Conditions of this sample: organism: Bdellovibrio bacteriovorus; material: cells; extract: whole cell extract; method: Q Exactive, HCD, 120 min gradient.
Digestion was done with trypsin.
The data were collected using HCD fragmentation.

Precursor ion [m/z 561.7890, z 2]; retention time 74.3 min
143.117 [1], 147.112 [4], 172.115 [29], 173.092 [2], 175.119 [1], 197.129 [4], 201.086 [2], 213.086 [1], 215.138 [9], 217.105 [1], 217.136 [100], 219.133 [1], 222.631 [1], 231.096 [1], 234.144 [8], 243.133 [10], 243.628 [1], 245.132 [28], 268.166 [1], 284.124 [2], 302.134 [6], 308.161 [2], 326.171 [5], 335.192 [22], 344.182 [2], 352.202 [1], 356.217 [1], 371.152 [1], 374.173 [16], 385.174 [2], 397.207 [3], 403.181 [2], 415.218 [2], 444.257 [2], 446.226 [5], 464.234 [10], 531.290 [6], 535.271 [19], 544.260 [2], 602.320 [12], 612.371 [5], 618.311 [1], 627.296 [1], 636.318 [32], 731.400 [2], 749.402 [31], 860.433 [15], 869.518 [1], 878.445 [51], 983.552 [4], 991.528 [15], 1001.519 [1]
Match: MLELTAETSK
Confidence: 99%
PTMs: none
Molecular formula: C47H83N11O18S
Precursor error: -0.3 ppm
Source protein: Chromosome partition protein Smc (B9G79_17490, A0A1Z3NCN8)
Position in protein: 234-243
What each peak is: 147.112 -> y1 | 173.092 -> internal TA | 197.129 -> internal LT-H2O | 201.086 -> internal AE | 213.086 -> internal ET-H2O | 215.138 -> internal LT | 217.136 -> a2 | 231.096 -> internal ET | 234.144 -> y2 | 243.133 -> internal LE | 245.132 -> b2 | 284.124 -> internal TAE-H2O | 302.134 -> internal TAE | 326.171 -> internal ELT-H2O | 335.192 -> y3 | 344.182 -> internal ELT | 356.217 -> internal LEL | 374.173 -> b3 | 403.181 -> internal TAET | 415.218 -> internal ELTA | 446.226 -> y4-H2O | 464.234 -> y4 | 535.271 -> y5 | 618.311 -> y6-H2O | 636.318 -> y6 | 749.402 -> y7 | 860.433 -> y8-H2O | 878.445 -> y8 | 991.528 -> y9
Further peaks fit a co-eluting peptide: KGDVVILSGNVASPATR, charge 3, m/z 561.98; its peaks: 175.119 -> y1 | 444.257 -> y4 | 531.290 -> y5 | 602.320 -> y6 | 612.371 -> b6 | 983.552 -> b10